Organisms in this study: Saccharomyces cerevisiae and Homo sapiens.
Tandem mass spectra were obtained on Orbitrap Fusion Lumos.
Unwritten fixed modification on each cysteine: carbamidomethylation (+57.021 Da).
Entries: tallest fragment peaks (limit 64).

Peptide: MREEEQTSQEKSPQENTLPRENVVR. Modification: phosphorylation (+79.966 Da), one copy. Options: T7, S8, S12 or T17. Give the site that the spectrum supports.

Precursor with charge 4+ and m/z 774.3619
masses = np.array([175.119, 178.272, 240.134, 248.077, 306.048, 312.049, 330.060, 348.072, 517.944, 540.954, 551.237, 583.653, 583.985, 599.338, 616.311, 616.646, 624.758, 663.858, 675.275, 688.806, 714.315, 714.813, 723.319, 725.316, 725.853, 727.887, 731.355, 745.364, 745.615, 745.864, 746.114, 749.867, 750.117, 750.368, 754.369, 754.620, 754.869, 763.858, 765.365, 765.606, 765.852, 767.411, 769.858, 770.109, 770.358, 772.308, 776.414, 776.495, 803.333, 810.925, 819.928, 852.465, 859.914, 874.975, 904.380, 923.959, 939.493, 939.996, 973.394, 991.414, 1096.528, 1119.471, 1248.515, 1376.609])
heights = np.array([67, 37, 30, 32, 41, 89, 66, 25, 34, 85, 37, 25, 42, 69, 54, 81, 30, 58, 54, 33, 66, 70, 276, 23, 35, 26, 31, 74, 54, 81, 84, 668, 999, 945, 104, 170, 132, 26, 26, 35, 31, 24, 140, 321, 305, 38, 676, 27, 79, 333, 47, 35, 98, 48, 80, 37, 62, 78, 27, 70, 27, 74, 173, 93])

MREEEQTSQEKS[+79.9663]PQENTLPRENVVR, with S12 as the site. ion(s): y14++ at 859.914, b10 at 1248.515 and b11 at 1376.609 | fits: S12 | does not fit: S8. The assignment to S12 agrees with y14++ at 859.914, b10 at 1248.515 and b11 at 1376.609, while the assignment to T7 does not. y13+++ at 517.944, y11++ at 663.858 and y13++ at 776.414 will fit S12 but will not fit T17.

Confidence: confident, 99%
Peak identities:
175.119 y1
517.944 y13+++
551.237 b9-H2O++
599.338 y10++
616.311 y15+++
616.646 y15+++ isotope
624.758 b10++
663.858 y11++
675.275 b5
688.806 b11++
723.319 b12-H3PO4++
727.887 y12++
749.867 prec-H3PO4++++
750.117 prec-H3PO4++++ isotope
750.368 prec-H3PO4++++ 2nd isotope
767.411 y13-H2O++
769.858 prec-H2O++++
770.109 prec-NH3++++
770.358 prec-NH3++++ isotope
772.308 b12++
776.414 y13++
803.333 b6
810.925 y14-H3PO4++
852.465 y7-NH3
859.914 y14++
874.975 y15-H3PO4++
904.380 b7
923.959 y15++
939.493 y16-H3PO4++
939.996 y16-H3PO4++ isotope
973.394 b8-H2O
991.414 b8
1119.471 b9
1248.515 b10
1376.609 b11